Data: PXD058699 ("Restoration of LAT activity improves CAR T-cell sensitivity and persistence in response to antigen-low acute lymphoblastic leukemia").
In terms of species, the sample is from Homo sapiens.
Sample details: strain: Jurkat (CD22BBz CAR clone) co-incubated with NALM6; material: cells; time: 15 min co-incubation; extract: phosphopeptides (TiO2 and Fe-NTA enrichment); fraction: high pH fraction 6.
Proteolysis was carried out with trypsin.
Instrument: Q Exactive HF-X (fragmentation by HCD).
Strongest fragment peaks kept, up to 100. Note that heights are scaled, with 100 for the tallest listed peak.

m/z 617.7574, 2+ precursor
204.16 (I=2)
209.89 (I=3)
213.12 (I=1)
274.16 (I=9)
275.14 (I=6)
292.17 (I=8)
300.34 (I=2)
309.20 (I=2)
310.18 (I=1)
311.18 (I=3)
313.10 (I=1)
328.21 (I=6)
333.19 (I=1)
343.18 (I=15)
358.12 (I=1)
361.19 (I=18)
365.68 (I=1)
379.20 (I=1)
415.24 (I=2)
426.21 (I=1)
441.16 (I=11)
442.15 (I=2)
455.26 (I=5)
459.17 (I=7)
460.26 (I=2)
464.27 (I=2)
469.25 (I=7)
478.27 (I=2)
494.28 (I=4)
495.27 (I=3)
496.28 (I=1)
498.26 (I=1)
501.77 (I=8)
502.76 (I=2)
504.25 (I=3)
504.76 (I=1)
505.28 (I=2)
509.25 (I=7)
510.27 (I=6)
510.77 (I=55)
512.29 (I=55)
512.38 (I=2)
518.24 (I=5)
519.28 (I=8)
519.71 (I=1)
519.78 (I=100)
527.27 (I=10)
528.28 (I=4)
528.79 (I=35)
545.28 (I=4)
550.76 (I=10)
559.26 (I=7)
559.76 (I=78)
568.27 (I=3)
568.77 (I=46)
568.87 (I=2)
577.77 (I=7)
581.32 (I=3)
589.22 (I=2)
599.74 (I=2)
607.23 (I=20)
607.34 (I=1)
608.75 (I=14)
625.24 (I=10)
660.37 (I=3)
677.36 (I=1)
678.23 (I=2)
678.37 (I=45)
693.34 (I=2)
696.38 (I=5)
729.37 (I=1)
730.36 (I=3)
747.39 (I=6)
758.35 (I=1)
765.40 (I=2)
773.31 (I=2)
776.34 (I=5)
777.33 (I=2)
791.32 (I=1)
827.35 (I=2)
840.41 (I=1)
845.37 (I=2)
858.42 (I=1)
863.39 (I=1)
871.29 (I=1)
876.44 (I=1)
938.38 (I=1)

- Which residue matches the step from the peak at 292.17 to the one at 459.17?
  For a gap of 167.00, the match is serine (S) with phosphorylation, with residue mass 167.00.

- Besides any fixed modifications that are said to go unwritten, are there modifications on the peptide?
  Yes, the peptide is modified: a heavy SILAC label on R2, phosphorylation on S3, phosphorylation on S5 and a heavy SILAC label on R9.

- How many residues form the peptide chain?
  It contains 9 residues.

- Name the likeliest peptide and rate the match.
  1) ER[Label:13C(6)]S[Phospho]PS[Phospho]PSFR[Label:13C(6)] 0.99

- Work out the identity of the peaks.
  - 274.16: b2-H2O
- 275.14: b2-NH3
- 292.17: b2
- 311.18: y2-NH3
- 328.21: y2
- 361.19: b3-H3PO4
- 415.24: y3
- 441.16: b3-H2O
- 459.17: b3
- 494.28: y4-H2O
- 495.27: y4-NH3
- 504.25: y8-H3PO4 2+
- 512.29: y4
- 568.77: p-H3PO4 2+
- 581.32: y5-H3PO4
- 608.75: p-H2O 2+
- 625.24: b5-H3PO4
- 678.37: y6-H3PO4
- 776.34: y6
- 845.37: y7-H3PO4

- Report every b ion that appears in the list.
  b2 and b3.

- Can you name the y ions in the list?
  y2, y3, y4 and y6.